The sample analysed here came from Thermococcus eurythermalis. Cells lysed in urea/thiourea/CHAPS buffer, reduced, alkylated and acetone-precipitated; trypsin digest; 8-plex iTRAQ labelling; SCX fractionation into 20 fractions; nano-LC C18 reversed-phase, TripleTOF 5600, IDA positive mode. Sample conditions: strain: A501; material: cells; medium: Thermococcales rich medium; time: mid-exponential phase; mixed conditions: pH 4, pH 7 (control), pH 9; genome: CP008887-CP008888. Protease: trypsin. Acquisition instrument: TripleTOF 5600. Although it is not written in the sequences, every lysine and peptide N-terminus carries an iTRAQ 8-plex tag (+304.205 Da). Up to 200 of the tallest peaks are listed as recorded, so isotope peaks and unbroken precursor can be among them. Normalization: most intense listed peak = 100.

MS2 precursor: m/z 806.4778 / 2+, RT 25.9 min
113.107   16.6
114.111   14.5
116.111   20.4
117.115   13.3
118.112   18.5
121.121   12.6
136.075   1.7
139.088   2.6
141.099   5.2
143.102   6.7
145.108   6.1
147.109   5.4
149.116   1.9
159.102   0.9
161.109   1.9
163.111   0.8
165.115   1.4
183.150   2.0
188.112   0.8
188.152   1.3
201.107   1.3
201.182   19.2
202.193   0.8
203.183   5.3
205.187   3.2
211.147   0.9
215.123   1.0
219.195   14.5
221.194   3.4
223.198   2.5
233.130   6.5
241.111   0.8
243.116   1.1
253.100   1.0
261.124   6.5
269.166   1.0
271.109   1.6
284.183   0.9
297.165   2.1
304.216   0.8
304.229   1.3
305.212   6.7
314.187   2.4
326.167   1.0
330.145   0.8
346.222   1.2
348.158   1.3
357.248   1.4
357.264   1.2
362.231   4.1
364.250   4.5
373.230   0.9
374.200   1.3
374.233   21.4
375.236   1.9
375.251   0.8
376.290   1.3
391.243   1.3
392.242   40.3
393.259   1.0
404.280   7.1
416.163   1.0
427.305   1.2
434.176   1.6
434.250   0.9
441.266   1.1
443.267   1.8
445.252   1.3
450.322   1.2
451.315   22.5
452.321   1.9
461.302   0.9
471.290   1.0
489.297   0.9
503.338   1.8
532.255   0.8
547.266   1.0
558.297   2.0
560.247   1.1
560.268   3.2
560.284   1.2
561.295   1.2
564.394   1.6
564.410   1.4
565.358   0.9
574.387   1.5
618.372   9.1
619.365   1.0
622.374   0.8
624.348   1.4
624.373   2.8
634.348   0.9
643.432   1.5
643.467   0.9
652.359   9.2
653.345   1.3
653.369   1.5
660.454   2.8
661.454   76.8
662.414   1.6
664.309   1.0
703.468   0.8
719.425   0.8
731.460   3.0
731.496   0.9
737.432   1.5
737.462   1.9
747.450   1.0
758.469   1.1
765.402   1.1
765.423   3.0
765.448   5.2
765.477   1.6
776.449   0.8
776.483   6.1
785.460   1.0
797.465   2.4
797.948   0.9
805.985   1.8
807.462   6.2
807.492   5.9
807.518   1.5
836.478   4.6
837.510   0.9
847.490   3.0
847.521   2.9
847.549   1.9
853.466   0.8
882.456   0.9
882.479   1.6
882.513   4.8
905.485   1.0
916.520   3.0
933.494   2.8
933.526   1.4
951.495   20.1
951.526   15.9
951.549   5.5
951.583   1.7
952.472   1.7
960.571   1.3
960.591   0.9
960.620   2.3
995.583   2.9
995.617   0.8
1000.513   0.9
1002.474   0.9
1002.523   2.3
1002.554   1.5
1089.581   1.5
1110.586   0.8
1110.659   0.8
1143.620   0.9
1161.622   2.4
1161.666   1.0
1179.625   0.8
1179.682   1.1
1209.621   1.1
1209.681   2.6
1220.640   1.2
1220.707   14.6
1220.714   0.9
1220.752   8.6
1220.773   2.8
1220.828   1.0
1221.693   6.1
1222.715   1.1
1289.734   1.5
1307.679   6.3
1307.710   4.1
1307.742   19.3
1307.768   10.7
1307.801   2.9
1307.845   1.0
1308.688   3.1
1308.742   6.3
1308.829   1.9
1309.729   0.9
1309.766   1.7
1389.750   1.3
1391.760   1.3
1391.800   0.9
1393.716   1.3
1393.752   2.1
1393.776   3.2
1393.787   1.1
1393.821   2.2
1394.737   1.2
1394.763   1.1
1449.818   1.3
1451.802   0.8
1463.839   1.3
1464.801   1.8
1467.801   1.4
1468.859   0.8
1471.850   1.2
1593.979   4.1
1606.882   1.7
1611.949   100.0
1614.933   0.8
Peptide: SPYIADPLK
How sure: 0.99
Intensity explained: 52%
From protein: Acetyl-CoA acetyltransferase (TEU_00575, A0A097QR40)
Residues: 194-202
Species: Thermococcus eurythermalis
Neutral mass: 1610.941 Da
Residues whose order the peaks leave open: none
Fragment annotation:
451.315  y1
564.410  y2
661.454  y3
776.483  y4
847.521  y5
960.620  y6
1220.707  y8
392.242  b1
489.297  b2
652.359  b3
765.448  b4
836.478  b5
951.495  b6
1161.622  b8
758.469  y4-H2O
471.290  b2-H2O
634.348  b3-H2O
747.450  b4-H2O
933.494  b6-H2O
1143.620  b8-H2O
364.250  a1
461.302  a2
624.373  a3
797.465  precursor-H2O 2+
797.948  precursor-NH3 2+
1611.949  precursor
326.167  int DPL
374.200  int PYI
560.268  int PYIAD
136.075  imm Y
305.212  intact tag
113.107  tag reporter
114.111  tag reporter
116.111  tag reporter
117.115  tag reporter
118.112  tag reporter
121.121  tag reporter
452.321  y1 M+1
653.369  b3 M+1